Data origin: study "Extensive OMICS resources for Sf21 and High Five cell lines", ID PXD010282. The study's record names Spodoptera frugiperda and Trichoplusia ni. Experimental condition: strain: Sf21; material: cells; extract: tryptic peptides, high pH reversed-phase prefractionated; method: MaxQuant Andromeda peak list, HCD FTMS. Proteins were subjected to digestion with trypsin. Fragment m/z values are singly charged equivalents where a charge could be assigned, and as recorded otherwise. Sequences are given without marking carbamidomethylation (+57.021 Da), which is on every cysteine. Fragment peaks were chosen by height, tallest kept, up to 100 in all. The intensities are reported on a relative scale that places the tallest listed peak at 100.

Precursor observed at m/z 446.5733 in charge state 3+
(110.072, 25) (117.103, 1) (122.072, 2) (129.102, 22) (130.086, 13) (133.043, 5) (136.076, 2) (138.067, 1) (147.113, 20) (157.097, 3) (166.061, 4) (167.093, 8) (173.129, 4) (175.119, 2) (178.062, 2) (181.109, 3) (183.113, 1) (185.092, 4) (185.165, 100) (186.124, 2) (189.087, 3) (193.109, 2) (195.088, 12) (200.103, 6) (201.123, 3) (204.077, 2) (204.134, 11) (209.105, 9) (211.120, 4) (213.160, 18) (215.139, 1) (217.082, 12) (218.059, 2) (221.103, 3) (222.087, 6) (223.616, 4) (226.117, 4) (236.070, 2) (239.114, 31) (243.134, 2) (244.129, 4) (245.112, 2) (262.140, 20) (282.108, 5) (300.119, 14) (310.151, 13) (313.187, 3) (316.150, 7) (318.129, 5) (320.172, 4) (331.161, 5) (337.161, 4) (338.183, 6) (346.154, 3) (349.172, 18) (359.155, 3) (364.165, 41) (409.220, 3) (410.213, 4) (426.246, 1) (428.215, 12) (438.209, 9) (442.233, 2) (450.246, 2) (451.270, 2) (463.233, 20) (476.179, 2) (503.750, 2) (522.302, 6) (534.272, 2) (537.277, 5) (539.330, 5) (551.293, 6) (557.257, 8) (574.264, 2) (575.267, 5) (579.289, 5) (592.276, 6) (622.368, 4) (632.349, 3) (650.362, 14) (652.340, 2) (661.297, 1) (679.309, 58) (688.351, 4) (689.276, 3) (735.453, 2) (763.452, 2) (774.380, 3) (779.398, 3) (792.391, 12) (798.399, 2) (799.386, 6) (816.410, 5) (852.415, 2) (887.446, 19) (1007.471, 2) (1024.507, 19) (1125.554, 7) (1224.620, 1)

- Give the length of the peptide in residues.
  Its length is 12 residues.

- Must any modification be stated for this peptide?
  The answer is no.

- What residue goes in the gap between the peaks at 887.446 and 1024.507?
  The spacing comes out at 137.061. That corresponds to histidine (H), residue mass 137.059.

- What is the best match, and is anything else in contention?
  LVTHAQLEPSDK
Posterior probability: 0.99
Competing matches: nothing close

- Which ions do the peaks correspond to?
  110.07 Imm-H, 129.10 y1-H2O, 130.09 y1-NH3, 147.11 y1, 157.10 int. PS-CO, 173.13 int. VT-CO, 181.11 int. HA-CO, 183.11 int. VT-H2O, 185.09 int. PS, 185.17 a2, 200.10 int. AQ, 201.12 int. VT, 209.11 int. HA, 211.12 int. TH-CO, 213.16 b2, 215.14 int. LE-CO, 221.10 int. TH-H2O, 223.62 y4^2, 239.11 int. TH, 243.13 int. LE, 244.13 y2-H2O, 245.11 y2-NH3, 262.14 y2, 282.11 int. PSD-H2O, 300.12 int. PSD, 310.15 int. THA, 313.19 int. AQL, 320.17 int. VTH-H2O, 331.16 y3-H2O, 337.16 int. HAQ, 338.18 int. VTH, 349.17 y3, 409.22 int. VTHA, 428.22 y4-H2O, 438.21 int. THAQ, 442.23 int. AQLE, 450.25 int. HAQL, 451.27 b4, 503.75 y9-H2O^2, 522.30 b5, 557.26 y5-H2O, 575.27 y5, 622.37 a6, 632.35 b6-H2O, 650.36 b6, 688.35 y6, 735.45 a7, 763.45 b7, 798.40 y7-H2O, 799.39 y7-NH3, 816.41 y7, 887.45 y8, 1007.47 y9-NH3, 1024.51 y9, 1125.55 y10, 1224.62 y11

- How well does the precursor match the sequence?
  m/z calculated: 446.5735. Resulting error: -0.5 ppm.

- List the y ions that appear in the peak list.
  y1, y2, y3, y4, y5, y6, y7, y8, y9, y10 and y11.